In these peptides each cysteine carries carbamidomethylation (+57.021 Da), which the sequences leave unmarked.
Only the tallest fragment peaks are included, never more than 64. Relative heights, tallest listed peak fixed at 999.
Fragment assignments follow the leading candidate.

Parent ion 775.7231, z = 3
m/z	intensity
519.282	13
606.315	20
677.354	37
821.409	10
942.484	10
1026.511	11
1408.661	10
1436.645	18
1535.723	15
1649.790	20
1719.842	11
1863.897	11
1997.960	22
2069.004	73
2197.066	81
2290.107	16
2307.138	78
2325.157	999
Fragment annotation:
  519.28 y5
  606.32 y6
  677.35 y7
  942.48 b8
  1026.51 y19-NH3^2+
  1535.72 b13
  1719.84 b15
  1997.96 y18
  2069.00 y19
  2197.07 y20
  2325.16 p
Top candidate: KQADLEKEELAEELASSLSGR with a sodium ion in place of a proton (+21.982 Da) (unlocalised), probability 40%
Precursor neutral mass: 2324.147 Da

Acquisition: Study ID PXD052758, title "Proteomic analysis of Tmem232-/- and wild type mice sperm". The sample analysed here came from Mus musculus. Recorded for this sample: material: sperm from caudal epididymis; time: 8 weeks old; multiplexed genotypes: Tmem232 knockout and wild type. The proteins were cleaved with trypsin. Spectra were acquired on timsTOF Pro. The software merged each recognised isotope cluster into one peak at charge 1.